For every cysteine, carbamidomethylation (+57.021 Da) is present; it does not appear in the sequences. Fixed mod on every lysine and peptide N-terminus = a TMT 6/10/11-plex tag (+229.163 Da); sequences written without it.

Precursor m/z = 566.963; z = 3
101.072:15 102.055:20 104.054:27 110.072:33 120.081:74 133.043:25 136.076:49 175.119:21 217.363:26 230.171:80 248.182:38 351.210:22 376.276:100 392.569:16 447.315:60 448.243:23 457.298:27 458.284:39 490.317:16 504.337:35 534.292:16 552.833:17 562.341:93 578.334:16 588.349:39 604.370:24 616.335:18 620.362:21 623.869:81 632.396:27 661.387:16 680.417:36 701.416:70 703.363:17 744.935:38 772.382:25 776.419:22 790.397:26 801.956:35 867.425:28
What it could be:
  AVGYSCMPNNK - very high, 99%
Calculated monoisotopic mass: 1697.8635 Da
Cleavages seen: 6 of 10
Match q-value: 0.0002
Protein: Nuclear pore complex protein Nup54 (Nup54, P70582)
Order not shown by the fragments: A1-G3, S5-C6, P8-N9
Explained peaks:
m/z 376.28: y1
m/z 490.32: y2
m/z 701.42: y4
m/z 351.21: y4++
m/z 457.30: b3
m/z 620.36: b4
m/z 867.43: b6
m/z 104.05: imm. M
m/z 133.04: imm. C(cam)
m/z 136.08: imm. Y
m/z 230.17: tag ion

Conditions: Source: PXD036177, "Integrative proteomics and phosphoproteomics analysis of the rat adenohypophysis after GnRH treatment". Sample organism: Rattus norvegicus. Recorded for this sample: material: adenohypophysis; multiplexed conditions: negative control and GnRH (gonadorelin) treated. Proteolysis: trypsin. The spectra come from Q Exactive HF, and fragmentation was by HCD.